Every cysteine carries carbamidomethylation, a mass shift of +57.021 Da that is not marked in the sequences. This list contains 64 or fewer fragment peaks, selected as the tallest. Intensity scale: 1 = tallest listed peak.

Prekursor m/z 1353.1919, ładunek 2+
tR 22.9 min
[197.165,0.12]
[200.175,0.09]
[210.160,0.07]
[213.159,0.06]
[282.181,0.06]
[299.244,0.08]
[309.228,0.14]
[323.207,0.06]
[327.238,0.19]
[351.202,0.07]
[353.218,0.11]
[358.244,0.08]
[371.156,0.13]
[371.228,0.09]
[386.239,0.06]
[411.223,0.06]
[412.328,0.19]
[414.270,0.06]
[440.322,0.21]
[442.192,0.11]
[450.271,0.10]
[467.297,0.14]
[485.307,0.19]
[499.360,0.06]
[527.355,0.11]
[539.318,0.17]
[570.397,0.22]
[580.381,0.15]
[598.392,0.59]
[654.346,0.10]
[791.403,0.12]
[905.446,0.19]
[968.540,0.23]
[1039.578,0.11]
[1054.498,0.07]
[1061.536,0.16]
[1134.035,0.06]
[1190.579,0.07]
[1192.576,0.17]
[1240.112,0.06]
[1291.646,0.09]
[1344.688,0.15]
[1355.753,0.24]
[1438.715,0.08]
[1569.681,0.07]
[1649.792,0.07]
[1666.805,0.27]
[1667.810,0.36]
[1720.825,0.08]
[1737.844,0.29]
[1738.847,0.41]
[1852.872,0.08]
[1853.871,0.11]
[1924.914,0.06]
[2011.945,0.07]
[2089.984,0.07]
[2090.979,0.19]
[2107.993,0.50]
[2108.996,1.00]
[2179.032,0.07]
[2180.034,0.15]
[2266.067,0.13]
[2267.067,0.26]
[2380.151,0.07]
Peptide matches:
* KVVISAPSADAPMFVMGVNHDKYTK: high
Modifications: none | Mass error: -0.9 ppm | Intensity explained: 82% | Cleavages seen: 16 of 24 | Precursor neutral mass: 2704.369 Da
Fragment assignments: a2 200.18, b2-18 210.16, VI internal 213.16, a3 299.24, b3-18 309.23, b3 327.24, PSAD internal 371.16, VISA internal 371.23, y3 411.22, a4 412.33, b4 440.32, PSADA internal 442.19, a5 499.36, b5 527.36, y4 539.32, a6 570.40, b6-18 580.38, b6 598.39, y5 654.35, y6 791.40, y7 905.45, b10 968.54, b11 1039.58, y19^2 1054.50, y9 1061.54, y10 1192.58, y11 1291.65, precursor-17^2 1344.69, y12 1438.72, y14-17 1649.79, y14 1666.81, y14 13C 1667.81, y15-17 1720.83, y15 1737.84, y15 13C 1738.85, y16 1852.87, y16 13C 1853.87, y19-18 2089.98, y19-17 2090.98, y19 2107.99, y19 13C 2109.00, y20 2179.03, y20 13C 2180.03, y21 2266.07, y21 13C 2267.07

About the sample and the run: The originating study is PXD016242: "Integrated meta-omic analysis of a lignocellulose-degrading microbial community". Conditions of this sample: organism: SEM1b microbial consortium (Ruminiclostridium thermocellum, Coprothermobacter proteolyticus, Methanothermobacter thermautotrophicus and others); material: cells from culture; medium: spruce cellulose medium; time: 13 h. The proteins had been digested by trypsin. These are HCD spectra acquired on Q Exactive.